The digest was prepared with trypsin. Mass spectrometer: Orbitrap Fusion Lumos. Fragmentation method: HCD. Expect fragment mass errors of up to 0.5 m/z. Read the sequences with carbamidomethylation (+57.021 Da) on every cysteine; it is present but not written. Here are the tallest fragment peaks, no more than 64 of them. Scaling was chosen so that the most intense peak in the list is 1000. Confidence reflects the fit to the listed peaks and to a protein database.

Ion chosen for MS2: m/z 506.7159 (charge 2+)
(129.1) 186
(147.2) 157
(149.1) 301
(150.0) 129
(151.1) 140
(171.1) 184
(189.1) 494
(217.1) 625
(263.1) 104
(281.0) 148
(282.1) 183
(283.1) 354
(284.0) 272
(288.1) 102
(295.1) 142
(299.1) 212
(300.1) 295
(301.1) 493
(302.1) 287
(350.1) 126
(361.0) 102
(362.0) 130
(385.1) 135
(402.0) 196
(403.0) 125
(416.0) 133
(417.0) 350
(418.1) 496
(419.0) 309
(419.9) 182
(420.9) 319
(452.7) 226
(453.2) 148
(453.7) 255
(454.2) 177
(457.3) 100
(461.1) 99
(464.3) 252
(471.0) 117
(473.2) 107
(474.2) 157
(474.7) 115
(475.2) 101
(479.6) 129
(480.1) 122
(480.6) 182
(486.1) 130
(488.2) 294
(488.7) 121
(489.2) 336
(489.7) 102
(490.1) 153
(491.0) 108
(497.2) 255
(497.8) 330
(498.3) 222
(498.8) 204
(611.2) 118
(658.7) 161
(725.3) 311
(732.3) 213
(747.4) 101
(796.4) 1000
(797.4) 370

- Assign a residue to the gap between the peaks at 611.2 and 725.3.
  The residue matching the gap of 114.1 is asparagine (N), residue mass 114.0.

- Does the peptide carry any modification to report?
  Yes, the peptide bears oxidation on M5.

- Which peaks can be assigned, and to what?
  y(1)-H2O+ 129.1
y(1)+ 147.2
a(2)+ 189.1
b(2)+ 217.1
b(3)+ 288.1
b(4)-NH3+ 385.1
y(4)+ 464.3
precursor-H2O++ 497.8
y(5)+ 611.2
y(6)+ 725.3
y(7)+ 796.4
y(7)+ iso1 797.4

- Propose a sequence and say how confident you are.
  SEANM(+15.99)STEK
Assignment confidence: very high

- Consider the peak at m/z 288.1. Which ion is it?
  m/z 288.1 is labelled b(3)+, which refers to the first 3 residues (SEA), charge 1+.